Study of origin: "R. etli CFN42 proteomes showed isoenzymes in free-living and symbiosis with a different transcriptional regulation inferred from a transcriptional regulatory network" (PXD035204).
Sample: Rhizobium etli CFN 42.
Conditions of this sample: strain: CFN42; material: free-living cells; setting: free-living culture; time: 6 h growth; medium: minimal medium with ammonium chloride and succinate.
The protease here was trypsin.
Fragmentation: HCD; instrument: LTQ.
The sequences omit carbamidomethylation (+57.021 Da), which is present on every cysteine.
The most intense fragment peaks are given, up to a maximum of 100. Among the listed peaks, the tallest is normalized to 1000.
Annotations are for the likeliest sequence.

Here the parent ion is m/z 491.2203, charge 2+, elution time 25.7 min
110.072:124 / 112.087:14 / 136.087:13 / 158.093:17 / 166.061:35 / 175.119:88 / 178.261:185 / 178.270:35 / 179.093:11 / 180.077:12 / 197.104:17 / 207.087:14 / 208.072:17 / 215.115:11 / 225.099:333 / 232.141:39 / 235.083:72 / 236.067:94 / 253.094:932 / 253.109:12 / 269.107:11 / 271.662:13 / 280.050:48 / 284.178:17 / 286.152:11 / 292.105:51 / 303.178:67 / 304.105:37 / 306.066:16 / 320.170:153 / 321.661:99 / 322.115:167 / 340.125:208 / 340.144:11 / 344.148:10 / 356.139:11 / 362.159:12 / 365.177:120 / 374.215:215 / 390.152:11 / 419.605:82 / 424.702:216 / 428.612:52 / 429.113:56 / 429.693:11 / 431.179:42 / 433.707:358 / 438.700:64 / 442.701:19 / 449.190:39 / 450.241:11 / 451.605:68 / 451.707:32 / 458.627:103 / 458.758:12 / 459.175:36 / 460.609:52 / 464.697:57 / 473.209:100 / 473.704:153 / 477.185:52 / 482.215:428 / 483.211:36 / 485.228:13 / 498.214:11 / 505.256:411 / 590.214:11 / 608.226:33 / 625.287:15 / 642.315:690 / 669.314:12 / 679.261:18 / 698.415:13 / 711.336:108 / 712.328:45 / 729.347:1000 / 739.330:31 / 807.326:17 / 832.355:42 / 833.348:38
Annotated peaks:
| m/z | ion |
|---|---|
| 175.12 | y1 +R |
| 232.14 | y2 +G |
| 303.18 | y3 +A |
| 374.22 | y4 +A |
| 505.26 | y5 +M |
| 642.32 | y6 +H |
| 321.66 | y6 2+ |
| 729.35 | y7 +S |
| 365.18 | y7 2+ |
| 433.71 | y8 2+ +H |
| 253.09 | b2 +DH |
| 340.13 | b3 +S |
| 477.19 | b4 +H |
| 608.23 | b5 +M |
| 679.26 | b6 +A |
| 807.33 | b8 +AG |
| 158.09 | y1-NH3 |
| 215.12 | y2-NH3 |
| 286.15 | y3-NH3 |
| 625.29 | y6-NH3 |
| 711.34 | y7-H2O |
| 424.70 | y8-H2O 2+ |
| 235.08 | b2-H2O |
| 322.12 | b3-H2O |
| 459.18 | b4-H2O |
| 590.21 | b5-H2O |
| 225.10 | a2 |
| 449.19 | a4 |
| 482.22 | prec-H2O 2+ |
| 269.11 | internal HM |
| 340.14 | internal HMA |
| 344.15 | internal HSH-H2O |
| 356.14 | internal SHM |
| 362.16 | internal HSH |
| 110.07 | immonium H |
| 112.09 | immonium R-NH3 |
Peptide call: DHSHMAAGR
ID confidence: confident
Modified residues: none; Formula: C38H60N16O13S; Calculated mass: 980.4246 Da; Mass error: +1.4 ppm; Matched intensity: 76%; Bond coverage: 8 of 8; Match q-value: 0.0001; From protein: Cytokinin riboside 5'-monophosphate phosphoribohydrolase (RHE_CH01417, Q2KAB6); Protein positions: 22-30; Species: Rhizobium etli; Neutral mass: 980.426 Da